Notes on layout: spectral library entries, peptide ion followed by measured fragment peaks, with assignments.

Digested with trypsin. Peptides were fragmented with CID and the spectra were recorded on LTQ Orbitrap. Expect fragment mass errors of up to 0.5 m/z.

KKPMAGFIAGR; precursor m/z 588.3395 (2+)
205.1 2
222.1 4
223.2 3
239.2 2
240.2 2 b2-NH3
257.2 6 b2
355.7 3
356.4 2
416.4 2
460.4 14 y9++
465.7 3
505.6 5
515.6 15
516.4 2
521.6 8
524.5 74 y10++
527.3 2
538.6 2
545.1 2
548.3 2
552.0 3
556.3 3 b5
559.1 7
559.8 5
562.1 4
567.2 4
568.2 2
569.5 5
570.3 2
571.2 6
572.6 7
573.9 2
575.3 4
576.4 5
578.7 13
579.7 19 prec-H2O++
580.4 6
620.4 6 y6
622.4 8
626.3 3
643.7 2
646.3 2
658.0 8
663.6 3
664.3 4
689.3 2
691.4 6 y7
692.4 3 y7 M+1
701.4 12
702.3 15
738.4 4
739.5 4
745.4 51
758.0 18
759.4 3
764.2 2
781.7 3
799.6 2
808.6 2
822.4 3 y8
823.5 2 y8 M+1
919.5 100 y9
920.5 41 y9 M+1
1047.4 2 y10
Match confidence: high, 99%

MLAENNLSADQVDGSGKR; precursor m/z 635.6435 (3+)
217.1 5 a2
245.1 3 b2
316.2 2
434.3 1
504.4 2
521.0 2
554.4 3 y16+++
560.5 5 y11++
586.3 1
592.2 7 y17+++
614.1 4
616.7 3 y12++
617.5 1
620.1 1
623.3 1
624.4 2
625.6 7
626.6 3
674.1 2 y13++
731.1 11 y14++
768.3 1
769.3 1
771.8 1
774.4 2
775.4 1
786.6 3
795.6 12 y15++
813.2 2
822.2 3
831.1 100 y16++
832.0 1
834.4 1
846.5 1
887.7 16 y17++
1020.5 2
1026.4 2
1139.6 2
Match confidence: high, 99%